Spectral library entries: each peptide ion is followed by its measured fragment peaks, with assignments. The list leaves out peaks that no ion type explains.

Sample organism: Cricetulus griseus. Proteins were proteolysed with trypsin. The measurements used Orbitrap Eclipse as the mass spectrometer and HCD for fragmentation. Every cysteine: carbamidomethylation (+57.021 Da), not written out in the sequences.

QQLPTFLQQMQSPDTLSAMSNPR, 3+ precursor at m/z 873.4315
1188.57; 100 (y11) | 762.36; 68 (y7) | 1275.60; 51 (y12) | 175.12; 33 (y1) | 715.38; 33 (b6) | 257.12; 27 (b2)
272.17; 23 (y2) | 604.29; 23 (y5) | 976.49; 22 (y9) | 242.15; 21 (internal QL) | 875.44; 21 (y8) | 1403.66; 20 (y13)
473.25; 19 (y4) | 594.79; 18 (y11++) | 370.21; 18 (b3) | 675.32; 18 (y6) | 828.46; 16 (b7) | 697.37; 15 (b6-H2O)
Conf.: very strong, 99%

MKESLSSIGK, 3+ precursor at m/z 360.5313
204.13; 100 (y2) | 129.10; 81 (y1-H2O) | 491.28; 54 (y5) | 147.11; 48 (y1) | 404.25; 40 (y4) | 317.22; 34 (y3)
104.05; 28 (immonium M) | 173.13; 24 (internal SL-CO) | 130.09; 23 (y1-NH3) | 186.12; 21 (y2-H2O) | 476.22; 14 (b4) | 187.11; 11 (y2-NH3)
159.11; 11 (y3++) | 201.12; 10 (internal SL) | 345.18; 7 (internal KES) | 473.27; 7 (y5-H2O) | 260.14; 7 (b2) | 175.07; 7 (internal SS)
Conf.: very strong, 99%

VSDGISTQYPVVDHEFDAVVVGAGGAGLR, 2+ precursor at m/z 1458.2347
1026.61; 100 (y12) | 1965.02; 97 (y20) | 658.36; 74 (y8) | 1554.80; 73 (y16) | 1669.83; 61 (y17) | 983.52; 55 (y20++ isotope)
757.43; 49 (y9) | 856.50; 49 (y10) | 983.01; 42 (y20++) | 1288.70; 34 (y14) | 1449.72; 32 (precursor-NH3++) | 1417.74; 31 (y15)
1307.67; 30 (y26++) | 1768.90; 29 (y18) | 951.44; 27 (b9) | 444.25; 25 (a5) | 1064.55; 24 (y21++) | 175.12; 24 (y1)
1141.63; 24 (y13) | 955.57; 23 (y11) | 530.31; 21 (y6) | 1222.61; 18 (y24++) | 359.16; 17 (b4) | 472.24; 16 (b5)
373.17; 15 (internal SDGI) | 788.38; 14 (b8) | 1890.85; 14 (b17 isotope) | 770.37; 14 (b8-H2O) | 1449.23; 13 (precursor-H2O++) | 601.34; 11 (y7)
1120.07; 10 (y22-NH3++) | 1889.85; 10 (b17) | 1627.75; 9 (b15) | 411.23; 9 (internal PVVD)
Conf.: very strong, 99%

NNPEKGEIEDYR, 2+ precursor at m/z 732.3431
338.18; 100 (y2) | 618.30; 90 (y10++) | 881.40; 71 (y7) | 723.83; 46 (precursor-NH3++) | 1235.59; 44 (y10) | 1126.50; 26 (b10)
229.09; 25 (b2) | 175.12; 15 (y1) | 212.07; 14 (b2-NH3) | 695.34; 12 (y5) | 227.10; 11 (internal PE) | 675.32; 11 (y11++)
505.25; 11 (y8++) | 723.34; 11 (precursor-H2O++) | 438.16; 9 (b4-NH3) | 582.25; 8 (y4) | 824.38; 8 (y6) | 258.14; 8 (internal EK)
Conf.: very strong, 99%